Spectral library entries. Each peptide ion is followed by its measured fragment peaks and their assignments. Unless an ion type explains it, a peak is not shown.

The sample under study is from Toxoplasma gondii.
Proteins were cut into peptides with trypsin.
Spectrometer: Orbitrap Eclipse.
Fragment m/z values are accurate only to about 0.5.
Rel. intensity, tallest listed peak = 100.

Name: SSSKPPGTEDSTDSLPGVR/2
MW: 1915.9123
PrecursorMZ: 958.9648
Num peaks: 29
372.30 2 b4-H2O
390.25 2 b4
411.33 3 y4-NH3
428.31 8 y4
429.31 1 y4 isotope
469.30 3 b5-H2O
487.36 4 b5
488.23 1 b5 isotope
628.47 13 y6
629.38 2 y6 isotope
707.12 2 y14-H2O 2+
716.14 10 y14 2+
755.59 7 y15-H2O 2+
764.63 100 y15 2+
828.66 4 y16 2+
844.55 2 y8
931.66 8 y9
932.59 2 y9 isotope
986.54 1 b10
1046.62 3 y10
1047.64 1 y10 isotope
1175.68 3 y11
1333.76 7 y13
1334.80 3 y13 isotope
1430.86 15 y14
1431.88 8 y14 isotope
1509.88 3 y15-H2O
1527.83 29 y15
1528.87 16 y15 isotope
Confidence: 99%